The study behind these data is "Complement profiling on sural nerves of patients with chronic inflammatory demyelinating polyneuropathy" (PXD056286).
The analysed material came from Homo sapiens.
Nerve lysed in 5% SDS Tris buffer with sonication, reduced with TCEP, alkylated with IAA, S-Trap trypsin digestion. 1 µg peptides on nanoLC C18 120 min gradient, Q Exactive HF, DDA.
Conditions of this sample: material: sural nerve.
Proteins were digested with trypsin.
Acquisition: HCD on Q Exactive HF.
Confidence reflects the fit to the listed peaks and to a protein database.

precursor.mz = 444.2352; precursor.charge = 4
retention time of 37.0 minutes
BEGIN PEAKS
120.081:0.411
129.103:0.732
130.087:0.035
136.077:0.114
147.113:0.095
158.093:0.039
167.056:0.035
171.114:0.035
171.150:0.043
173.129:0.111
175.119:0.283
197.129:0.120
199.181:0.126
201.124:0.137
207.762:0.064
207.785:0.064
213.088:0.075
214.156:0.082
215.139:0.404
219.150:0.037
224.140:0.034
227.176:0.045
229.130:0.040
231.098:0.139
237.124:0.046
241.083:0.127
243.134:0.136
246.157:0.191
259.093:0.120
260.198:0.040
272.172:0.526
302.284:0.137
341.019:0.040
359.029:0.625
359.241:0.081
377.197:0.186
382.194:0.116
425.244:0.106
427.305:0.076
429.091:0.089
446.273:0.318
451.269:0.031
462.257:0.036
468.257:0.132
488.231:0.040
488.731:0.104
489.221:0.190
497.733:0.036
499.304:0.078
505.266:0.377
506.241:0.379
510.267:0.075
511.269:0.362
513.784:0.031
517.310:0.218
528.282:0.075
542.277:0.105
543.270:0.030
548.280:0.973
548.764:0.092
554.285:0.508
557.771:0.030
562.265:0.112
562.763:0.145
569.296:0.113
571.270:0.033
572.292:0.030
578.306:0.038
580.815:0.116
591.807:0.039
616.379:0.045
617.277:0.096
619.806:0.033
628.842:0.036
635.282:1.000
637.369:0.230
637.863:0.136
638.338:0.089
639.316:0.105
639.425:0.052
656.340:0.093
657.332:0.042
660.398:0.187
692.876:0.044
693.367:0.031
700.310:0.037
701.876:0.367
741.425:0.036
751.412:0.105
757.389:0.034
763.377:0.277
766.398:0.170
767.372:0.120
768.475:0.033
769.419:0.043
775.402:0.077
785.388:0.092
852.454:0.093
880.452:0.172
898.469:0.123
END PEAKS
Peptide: LEEELRQLKEEMAR, near certain
Modifications: none
Theoretical neutral mass: 1772.9091 Da
Precursor error: +1.5 ppm
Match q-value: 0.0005
Organism: Homo sapiens
Measured neutral mass: 1772.912 Da
Order taken from the database: R6-Q7
Fragment ions:
* 175.119 = y1
* 246.157 = y2
* 377.197 = y3
* 506.241 = y4
* 635.282 = y5
* 763.377 = y6
* 382.194 = y6++
* 580.815 = y9++
* 425.244 = y10+++
* 701.876 = y11++
* 468.257 = y11+++
* 766.398 = y12++
* 511.269 = y12+++
* 554.285 = y13+++
* 243.134 = b2
* 898.469 = b7
* 510.267 = b12+++
* 158.093 = y1-NH3
* 229.130 = y2-NH3
* 488.231 = y4-H2O
* 489.221 = y4-NH3
* 617.277 = y5-H2O
* 628.842 = y10-NH3++
* 692.876 = y11-H2O++
* 693.367 = y11-NH3++
* 757.389 = y12-H2O++
* 880.452 = b7-H2O
* 215.139 = a2
* 528.282 = int(EELR)